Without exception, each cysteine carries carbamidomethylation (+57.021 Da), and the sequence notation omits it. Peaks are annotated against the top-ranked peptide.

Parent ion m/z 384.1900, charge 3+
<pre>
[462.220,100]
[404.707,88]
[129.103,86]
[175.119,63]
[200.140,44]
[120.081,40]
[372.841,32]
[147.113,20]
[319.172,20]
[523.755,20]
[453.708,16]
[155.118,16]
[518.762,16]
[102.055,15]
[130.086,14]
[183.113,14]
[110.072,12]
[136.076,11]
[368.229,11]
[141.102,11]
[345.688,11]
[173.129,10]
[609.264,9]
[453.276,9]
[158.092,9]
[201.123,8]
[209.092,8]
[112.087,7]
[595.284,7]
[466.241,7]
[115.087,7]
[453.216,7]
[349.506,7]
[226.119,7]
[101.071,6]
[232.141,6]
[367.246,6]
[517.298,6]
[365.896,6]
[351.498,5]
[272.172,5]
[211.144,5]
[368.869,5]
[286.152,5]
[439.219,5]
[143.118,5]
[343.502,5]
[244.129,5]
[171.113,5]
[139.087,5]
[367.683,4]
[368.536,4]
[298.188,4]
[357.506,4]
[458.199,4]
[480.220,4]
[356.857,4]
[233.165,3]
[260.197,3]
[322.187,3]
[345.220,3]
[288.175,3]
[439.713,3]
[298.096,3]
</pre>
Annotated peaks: 175.119 (y1+ +R), 232.141 (y2+ +G), 319.172 (y3+ +S), 466.241 (y4+ +F), 595.284 (y5+ +E), 404.707 (y7++ +GR), 462.220 (y8++ +N(deam)), 518.762 (y9++ +L), 158.092 (y1-NH3+), 367.683 (y6-NH3++), 453.216 (y8-H2O++), 453.708 (y8-NH3++), 480.220 (b9-NH3++), 200.140 (a2+), 286.152 (internal-RE), 458.199 (internal-N(deam)GRE), 102.055 (immonium E), 112.087 (immonium R-NH3), 120.081 (immonium F)
Potential peptides:
  NLN(deam)GREFSGR, confident, 99%
Modified residues: deamidation on N3 | Monoisotopic mass: 1149.5527 Da | Neutral mass: 1149.548 Da | Stretches of unproven order: G4-R5

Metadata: Sample: Homo sapiens. Experimental condition: strain: K562; material: cytoplasmic fraction; extract: total protein; method: nanoLC-MS/MS Q Exactive Plus, data-dependent. Proteins were proteolysed with trypsin. The technique used to fragment the peptides was HCD.